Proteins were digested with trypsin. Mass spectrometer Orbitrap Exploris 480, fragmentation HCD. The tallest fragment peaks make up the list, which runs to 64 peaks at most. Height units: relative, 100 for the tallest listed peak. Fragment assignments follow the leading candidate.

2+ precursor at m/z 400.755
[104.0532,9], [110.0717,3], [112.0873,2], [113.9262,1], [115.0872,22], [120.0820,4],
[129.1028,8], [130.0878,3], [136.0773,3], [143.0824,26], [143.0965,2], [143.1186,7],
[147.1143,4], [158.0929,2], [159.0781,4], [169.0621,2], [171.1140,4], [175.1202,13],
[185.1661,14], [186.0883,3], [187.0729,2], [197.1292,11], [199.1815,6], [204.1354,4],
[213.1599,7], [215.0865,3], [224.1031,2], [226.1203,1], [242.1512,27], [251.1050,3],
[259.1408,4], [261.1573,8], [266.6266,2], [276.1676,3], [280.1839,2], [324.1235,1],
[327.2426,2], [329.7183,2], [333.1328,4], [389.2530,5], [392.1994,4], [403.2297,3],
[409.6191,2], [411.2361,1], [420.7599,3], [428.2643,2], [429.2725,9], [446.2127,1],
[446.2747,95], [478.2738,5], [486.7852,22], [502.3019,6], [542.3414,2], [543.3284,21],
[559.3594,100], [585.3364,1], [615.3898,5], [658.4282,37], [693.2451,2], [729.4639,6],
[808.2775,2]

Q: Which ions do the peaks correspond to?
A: y1 +R = 175.12, y2 +T = 276.17, y3 +L = 389.25, y4 +G = 446.27, y5 +L = 559.36, y5++ = 280.18, y6 +V = 658.43, y6++ = 329.72, y7 +A = 729.46, b2 +AA = 143.08, b3 +V = 242.15, y1-NH3 = 158.09, y2-NH3 = 259.14, y4-H2O = 428.26, a2 = 115.09, AV-CO internal = 143.12, AV internal = 171.11, VL-CO internal = 185.17, VL internal = 213.16, imm. R-NH3 = 112.09

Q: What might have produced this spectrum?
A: AAVLGLTR 0.99

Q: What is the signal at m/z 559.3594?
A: The identity of the m/z 559.3594 peak is y5: the last 5 residues (LGLTR), charge 1+.

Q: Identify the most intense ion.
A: Identity of m/z 559.3594: y5 - the last 5 residues (LGLTR), charge 1+.

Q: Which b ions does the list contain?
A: b2 and b3.